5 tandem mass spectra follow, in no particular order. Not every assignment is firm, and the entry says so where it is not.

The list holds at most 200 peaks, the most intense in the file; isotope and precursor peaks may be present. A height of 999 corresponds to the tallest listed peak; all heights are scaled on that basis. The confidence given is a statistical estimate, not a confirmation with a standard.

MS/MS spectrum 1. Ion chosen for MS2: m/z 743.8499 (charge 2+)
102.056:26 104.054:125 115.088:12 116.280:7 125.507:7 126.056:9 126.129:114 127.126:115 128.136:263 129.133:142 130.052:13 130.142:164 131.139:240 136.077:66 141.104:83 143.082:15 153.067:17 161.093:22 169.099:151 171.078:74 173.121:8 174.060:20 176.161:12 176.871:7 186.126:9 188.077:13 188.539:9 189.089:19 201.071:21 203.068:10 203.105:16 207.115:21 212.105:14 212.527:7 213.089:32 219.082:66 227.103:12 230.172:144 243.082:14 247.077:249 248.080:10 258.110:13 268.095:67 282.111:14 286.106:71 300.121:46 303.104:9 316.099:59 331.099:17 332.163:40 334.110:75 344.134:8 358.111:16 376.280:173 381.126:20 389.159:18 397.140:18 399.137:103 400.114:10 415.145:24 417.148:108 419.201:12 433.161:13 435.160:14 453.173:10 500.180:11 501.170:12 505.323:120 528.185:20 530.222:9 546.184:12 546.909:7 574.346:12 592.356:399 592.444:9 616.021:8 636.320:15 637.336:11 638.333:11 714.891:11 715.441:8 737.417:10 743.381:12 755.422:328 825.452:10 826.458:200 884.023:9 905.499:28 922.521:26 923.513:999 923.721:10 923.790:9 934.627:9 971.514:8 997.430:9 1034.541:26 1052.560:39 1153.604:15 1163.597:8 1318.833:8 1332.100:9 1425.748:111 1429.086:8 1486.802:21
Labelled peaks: y1 +K(tmt) = 376.280, y2 +E = 505.323, y3 +S = 592.356, y4 +Y = 755.422, y5 +A = 826.458, y6 +P = 923.513, y7 +E = 1052.560, y8 +T = 1153.604, b2 +MD = 247.077, b3 +S = 334.110, b4 +T = 435.160, y3-H2O = 574.346, y4-H2O = 737.417, y6-H2O = 905.499, y7-H2O = 1034.541, b3-H2O = 316.099, b4-H2O = 417.148, a2 = 219.082, internal PA-CO = 141.104, internal ST-CO = 161.093, internal PA = 169.099, internal ST-H2O = 171.078, internal ST = 189.089, internal DS = 203.068, internal EP = 227.103, internal PAY = 332.163, internal DSTE = 433.161, imm E = 102.056, imm M = 104.054, imm Y = 136.077, intact tag = 230.172, tag reporter = 126.129, tag reporter = 127.126, tag reporter = 128.136, tag reporter = 129.133, tag reporter = 130.142, tag reporter = 131.139, b2 isotope = 248.080
Peptide: MDSTEPAYSEK(tmt) 99%

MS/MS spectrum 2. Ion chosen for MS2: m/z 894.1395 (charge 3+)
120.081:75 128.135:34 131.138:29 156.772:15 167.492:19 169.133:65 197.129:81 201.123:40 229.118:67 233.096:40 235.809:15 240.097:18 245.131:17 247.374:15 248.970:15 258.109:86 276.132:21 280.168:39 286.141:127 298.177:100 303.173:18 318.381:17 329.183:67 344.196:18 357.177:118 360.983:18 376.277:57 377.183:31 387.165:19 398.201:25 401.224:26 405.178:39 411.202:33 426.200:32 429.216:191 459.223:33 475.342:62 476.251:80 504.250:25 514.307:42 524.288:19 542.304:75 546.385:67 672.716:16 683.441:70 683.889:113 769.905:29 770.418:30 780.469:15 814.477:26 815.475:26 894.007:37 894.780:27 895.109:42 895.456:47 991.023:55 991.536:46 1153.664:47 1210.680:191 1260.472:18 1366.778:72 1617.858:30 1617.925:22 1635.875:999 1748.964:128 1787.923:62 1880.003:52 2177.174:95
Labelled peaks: y1 +K(tmt) = 376.277, y2 +V = 475.342, y3 +A = 546.385, y4 +H = 683.441, y5 +M = 814.477, y8 +PEL = 1153.664, y9 +G = 1210.680, y11 +GV = 1366.778, y11 2+ = 683.889, y13 2+ +GD = 769.905, y14 +P = 1635.875, y15 +L = 1748.964, y16 +M = 1880.003, y17 2+ +T = 991.023, y19 +PV = 2177.174, b2 +VE = 229.118, b3 +G = 286.141, b4 +A = 357.177, b5 +F = 504.250, y14-H2O = 1617.858, a2 = 201.123, a4 = 329.183, a5 = 476.251, internal PV-CO = 169.133, internal PV = 197.129, internal TM = 233.096, internal EGA-H2O = 240.097, internal FP = 245.131, internal EGA = 258.109, internal GAF = 276.132, internal PVT-H2O = 280.168, internal PVT = 298.177, internal FPV = 344.196, internal EGAF = 405.178, internal PGDGV = 426.200, internal PVTM = 429.216, internal PVTML = 542.304, imm F = 120.081, tag reporter = 128.135, tag reporter = 131.138, y5 isotope = 815.475
Peptide: VEGAFPVTMLPGDGVGPELMHAVK(tmt) 99%

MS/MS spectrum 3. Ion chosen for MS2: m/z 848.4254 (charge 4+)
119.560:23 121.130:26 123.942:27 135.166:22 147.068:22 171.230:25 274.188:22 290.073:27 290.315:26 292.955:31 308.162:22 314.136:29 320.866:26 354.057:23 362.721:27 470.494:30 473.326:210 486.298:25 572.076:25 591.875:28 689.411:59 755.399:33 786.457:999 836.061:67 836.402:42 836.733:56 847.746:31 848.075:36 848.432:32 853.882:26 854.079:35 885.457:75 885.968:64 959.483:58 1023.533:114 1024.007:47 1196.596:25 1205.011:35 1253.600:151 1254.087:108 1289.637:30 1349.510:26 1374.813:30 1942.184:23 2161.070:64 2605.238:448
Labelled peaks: y2 +PK(tmt) = 473.326, y4 +SE = 689.411, y5 +P = 786.457, b9 2+ = 755.399, b11 2+ +M(ox)I = 885.457, b13 2+ +FE = 1023.533, b14 +D = 2161.070, b17 2+ +C(pam)GN = 1253.600, b17 3+ = 836.061, b18 +V = 2605.238, prec 4+ = 848.432, internal PSE = 314.136, b17 3+ isotope = 836.402, b17 3+ 2nd isotope = 836.733
Peptide: YK(tmt)DSAQK(tmt)DDM(ox)IFEDC(pam)GNVPSEPK(tmt) 90%

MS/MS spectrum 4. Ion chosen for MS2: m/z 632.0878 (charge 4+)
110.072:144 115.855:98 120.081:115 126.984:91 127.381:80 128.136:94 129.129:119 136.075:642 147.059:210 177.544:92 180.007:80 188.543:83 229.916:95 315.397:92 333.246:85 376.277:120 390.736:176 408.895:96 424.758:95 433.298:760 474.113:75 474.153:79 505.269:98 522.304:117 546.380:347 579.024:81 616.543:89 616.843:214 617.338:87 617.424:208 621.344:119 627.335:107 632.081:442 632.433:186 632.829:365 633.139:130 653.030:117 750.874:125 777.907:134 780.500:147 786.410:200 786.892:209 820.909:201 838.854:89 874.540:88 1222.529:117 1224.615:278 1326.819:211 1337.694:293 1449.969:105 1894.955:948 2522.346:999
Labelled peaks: y1 +K(tmt) = 376.277, y2 +G = 433.298, y3 +I = 546.380, y4 +A = 617.424, b9 = 1224.615, b10 +L = 1337.694, b11 2+ +Y = 750.874, b12 2+ +A = 786.410, imm H = 110.072, imm Y = 136.075, tag reporter = 128.136, tag reporter = 129.129
Peptide: K(tmt)DHADVSNQLYAC(pam)YAIGK(tmt) 75%; alternatively (tmt)-KDHADVSNQLYAC(pam)YAIGK(tmt) 15%
Positional isomers that this scan does not fully resolve.

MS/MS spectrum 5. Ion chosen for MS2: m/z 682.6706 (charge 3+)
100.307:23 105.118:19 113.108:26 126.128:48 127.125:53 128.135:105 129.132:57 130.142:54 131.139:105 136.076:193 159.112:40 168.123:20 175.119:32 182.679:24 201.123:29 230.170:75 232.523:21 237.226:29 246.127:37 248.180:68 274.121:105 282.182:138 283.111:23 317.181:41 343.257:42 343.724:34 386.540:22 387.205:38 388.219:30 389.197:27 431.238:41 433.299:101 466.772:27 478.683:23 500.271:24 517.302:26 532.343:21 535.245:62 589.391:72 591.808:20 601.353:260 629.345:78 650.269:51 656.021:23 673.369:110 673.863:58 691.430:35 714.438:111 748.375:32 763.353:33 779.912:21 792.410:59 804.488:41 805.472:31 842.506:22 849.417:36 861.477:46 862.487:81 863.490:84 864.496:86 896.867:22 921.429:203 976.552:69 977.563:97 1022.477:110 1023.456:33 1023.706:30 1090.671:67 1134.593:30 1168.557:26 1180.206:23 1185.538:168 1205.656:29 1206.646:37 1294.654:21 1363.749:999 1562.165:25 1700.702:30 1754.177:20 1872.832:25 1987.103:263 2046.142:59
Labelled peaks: y1 +R = 175.119, y3 +C(pam)W = 535.245, y4 +D = 650.269, y5 +L = 763.353, y7 +GT = 921.429, y8 +T = 1022.477, y9 +Y = 1185.538, b4 = 601.353, b5 +I = 714.438, b6 +M(ox) = 861.477, b6 2+ = 431.238, b9 2+ +YTG = 591.808, imm Y = 136.076, intact tag = 230.170, tag reporter = 126.128, tag reporter = 127.125, tag reporter = 128.135, tag reporter = 129.132, tag reporter = 130.142, tag reporter = 131.139
Peptide: K(tmt)GADIM(ox)YTGTLDC(pam)WR 95%

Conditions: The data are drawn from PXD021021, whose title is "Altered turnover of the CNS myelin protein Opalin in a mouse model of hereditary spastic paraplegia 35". Organism of origin: Mus musculus. The peptides result from digestion with trypsin. MS/MS acquired on LTQ Orbitrap Velos. The software merged each recognised isotope cluster into one peak at charge 1.